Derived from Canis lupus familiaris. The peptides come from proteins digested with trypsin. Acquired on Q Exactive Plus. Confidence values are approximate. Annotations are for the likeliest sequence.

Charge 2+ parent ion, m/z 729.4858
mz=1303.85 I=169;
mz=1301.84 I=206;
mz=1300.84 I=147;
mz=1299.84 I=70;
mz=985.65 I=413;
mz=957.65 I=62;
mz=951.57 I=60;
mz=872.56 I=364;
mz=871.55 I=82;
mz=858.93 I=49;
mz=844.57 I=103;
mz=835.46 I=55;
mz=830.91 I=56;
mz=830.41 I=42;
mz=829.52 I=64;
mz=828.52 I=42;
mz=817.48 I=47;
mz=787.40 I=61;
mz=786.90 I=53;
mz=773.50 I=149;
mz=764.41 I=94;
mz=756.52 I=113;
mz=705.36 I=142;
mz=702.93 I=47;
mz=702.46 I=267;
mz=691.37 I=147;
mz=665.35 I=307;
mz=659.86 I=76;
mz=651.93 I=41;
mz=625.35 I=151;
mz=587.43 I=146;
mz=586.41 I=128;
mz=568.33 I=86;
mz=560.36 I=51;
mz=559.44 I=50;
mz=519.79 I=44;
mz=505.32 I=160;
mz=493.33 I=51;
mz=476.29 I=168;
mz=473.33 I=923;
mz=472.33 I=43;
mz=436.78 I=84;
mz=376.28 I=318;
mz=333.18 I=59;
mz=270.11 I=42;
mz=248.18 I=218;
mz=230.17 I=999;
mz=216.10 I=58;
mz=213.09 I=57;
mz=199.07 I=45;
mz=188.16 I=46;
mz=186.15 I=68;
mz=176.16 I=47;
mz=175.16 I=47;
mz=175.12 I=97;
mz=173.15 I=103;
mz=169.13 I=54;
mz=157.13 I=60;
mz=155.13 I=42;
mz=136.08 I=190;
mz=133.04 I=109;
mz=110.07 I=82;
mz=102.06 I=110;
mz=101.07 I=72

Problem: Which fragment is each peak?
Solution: 230.17: whole tag, 376.28: y1, 436.78: b4^2, 473.33: y2, 493.33: b5^2, 559.44: a1, 586.41: y3, 587.43: b1, 702.46: b2, 756.52: y5, 773.50: b3, 844.57: a4, 871.55: y6, 872.56: b4, 957.65: a5, 985.65: b5

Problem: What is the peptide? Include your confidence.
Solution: (tmt)-K(tmt)DAVIPK(tmt) (0.99)

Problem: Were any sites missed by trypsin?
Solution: 1, namely after K1.

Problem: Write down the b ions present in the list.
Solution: b1, b2, b3, b4 and b5.

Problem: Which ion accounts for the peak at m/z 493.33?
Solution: The annotation at m/z 493.33 is b5^2, which stands for the first 5 residues (KDAVI), charge 2+.

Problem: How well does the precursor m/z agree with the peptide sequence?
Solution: Compared with the calculated m/z (729.4866), the error amounts to -1.1 ppm.